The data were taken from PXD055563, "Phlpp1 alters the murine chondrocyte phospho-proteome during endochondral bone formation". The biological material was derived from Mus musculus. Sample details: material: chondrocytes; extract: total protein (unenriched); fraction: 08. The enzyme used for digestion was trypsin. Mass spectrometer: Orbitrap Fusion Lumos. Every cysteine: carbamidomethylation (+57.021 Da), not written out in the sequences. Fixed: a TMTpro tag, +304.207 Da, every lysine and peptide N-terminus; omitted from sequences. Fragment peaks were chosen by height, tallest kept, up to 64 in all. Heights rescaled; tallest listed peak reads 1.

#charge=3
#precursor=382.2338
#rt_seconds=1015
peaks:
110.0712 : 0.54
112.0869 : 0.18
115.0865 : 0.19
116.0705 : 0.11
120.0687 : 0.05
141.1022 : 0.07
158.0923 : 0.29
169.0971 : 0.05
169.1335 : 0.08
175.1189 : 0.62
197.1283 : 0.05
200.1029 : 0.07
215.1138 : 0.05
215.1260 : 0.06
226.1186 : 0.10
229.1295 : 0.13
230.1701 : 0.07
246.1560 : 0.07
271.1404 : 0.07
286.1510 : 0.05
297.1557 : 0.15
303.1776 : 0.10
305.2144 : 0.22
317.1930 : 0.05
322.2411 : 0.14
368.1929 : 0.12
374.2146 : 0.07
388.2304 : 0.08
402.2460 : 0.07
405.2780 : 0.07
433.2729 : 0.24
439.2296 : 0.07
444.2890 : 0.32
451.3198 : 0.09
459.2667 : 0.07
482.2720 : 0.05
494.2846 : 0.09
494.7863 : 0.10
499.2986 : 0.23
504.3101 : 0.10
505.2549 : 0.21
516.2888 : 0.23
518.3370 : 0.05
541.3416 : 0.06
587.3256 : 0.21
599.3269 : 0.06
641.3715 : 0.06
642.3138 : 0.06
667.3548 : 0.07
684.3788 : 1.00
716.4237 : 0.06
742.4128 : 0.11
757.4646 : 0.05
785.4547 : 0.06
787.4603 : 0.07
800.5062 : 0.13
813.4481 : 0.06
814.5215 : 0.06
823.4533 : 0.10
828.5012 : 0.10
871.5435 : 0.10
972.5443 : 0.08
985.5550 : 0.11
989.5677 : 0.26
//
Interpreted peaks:
  175.1189 y1 +R
  246.1560 y2 +A
  317.1930 y3 +A
  388.2304 y4 +A
  459.2667 y5 +A
  516.2888 y6 +G
  587.3256 y7 +A
  684.3788 y8 +P
  757.4646 b5
  828.5012 b6 +A
  158.0923 y1-NH3
  229.1295 y2-NH3
  667.3548 y8-NH3
  541.3416 b2-NH3
  800.5062 a6
  200.1029 int AGA
  226.1186 int PAG
  271.1404 int AGAA
  297.1557 int PAGA
  368.1929 int PAGAA
  439.2296 int PAGAAA
  112.0869 immonium R-NH3
  305.2144 intact tag
Putative peptide: RPAGAAAAR - very high, 99%
Mods: only the fixed ones | Elemental formula: C42[13C]7H86N16[15N]2O13 | Monoisotopic mass: 1143.6797 Da | Precursor error: -0.1 ppm | Backbone bonds with an ion: 8 of 8 | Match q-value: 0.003 | Protein match: THAP domain-containing protein 11 (Thap11, Q9JJD0) | Location: 93-101 | Protein's organism: Mus musculus | Measured neutral mass: 1143.680 Da | Stretches of unproven order: none